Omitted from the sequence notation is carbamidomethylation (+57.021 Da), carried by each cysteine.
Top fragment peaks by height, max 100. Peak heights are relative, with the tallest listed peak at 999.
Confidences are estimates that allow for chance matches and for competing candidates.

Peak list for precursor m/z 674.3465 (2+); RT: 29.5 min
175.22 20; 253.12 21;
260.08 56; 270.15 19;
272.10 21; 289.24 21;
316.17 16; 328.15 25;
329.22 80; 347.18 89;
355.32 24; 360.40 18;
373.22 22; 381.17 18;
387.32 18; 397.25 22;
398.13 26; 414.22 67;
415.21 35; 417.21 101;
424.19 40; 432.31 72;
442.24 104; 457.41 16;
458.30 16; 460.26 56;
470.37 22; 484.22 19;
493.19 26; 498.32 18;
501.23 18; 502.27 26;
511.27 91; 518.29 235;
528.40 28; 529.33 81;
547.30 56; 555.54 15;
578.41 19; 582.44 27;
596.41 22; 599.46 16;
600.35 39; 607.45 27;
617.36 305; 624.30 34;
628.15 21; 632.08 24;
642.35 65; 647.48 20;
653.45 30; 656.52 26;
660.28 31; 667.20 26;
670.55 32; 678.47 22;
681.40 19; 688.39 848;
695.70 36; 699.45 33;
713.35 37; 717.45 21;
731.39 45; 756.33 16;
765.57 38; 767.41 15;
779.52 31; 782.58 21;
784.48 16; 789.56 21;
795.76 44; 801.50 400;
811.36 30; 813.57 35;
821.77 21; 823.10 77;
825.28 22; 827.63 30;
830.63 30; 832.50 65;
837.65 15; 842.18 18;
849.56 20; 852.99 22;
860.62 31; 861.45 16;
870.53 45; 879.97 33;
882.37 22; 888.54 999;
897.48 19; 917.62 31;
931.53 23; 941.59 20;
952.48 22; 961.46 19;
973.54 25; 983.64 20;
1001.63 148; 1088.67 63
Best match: SGDSLSIAVTGAGGR
Confidence in the match: 0.99
Not ruled out: nothing close
Modifications: none | Elemental formula: C54H94N18O22 | Share of listed intensity explained: 67% | Cleavages seen: 9 of 14 | Stretches of unproven order: S1-D3, G11-A12, G13-R15
What each peak is: 260.08 b3 | 289.24 y3 | 329.22 b4-H2O | 347.18 b4 | 417.21 y5 | 432.31 a5 | 442.24 b5-H2O | 460.26 b5 | 518.29 y6 | 529.33 b6-H2O | 547.30 b6 | 600.35 y7-NH3 | 617.36 y7 | 642.35 b7-H2O | 660.28 b7 | 688.39 y8 | 713.35 b8-H2O | 731.39 b8 | 801.50 y9 | 870.53 y10-H2O | 888.54 y10 | 931.53 b10 | 1001.63 y11 | 1088.67 y12

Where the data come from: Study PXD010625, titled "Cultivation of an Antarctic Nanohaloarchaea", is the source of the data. Digestion of the proteins employed trypsin. Analysis was carried out on Orbitrap Fusion Lumos. Low-resolution MS/MS; allow 0.5 m/z on fragment masses.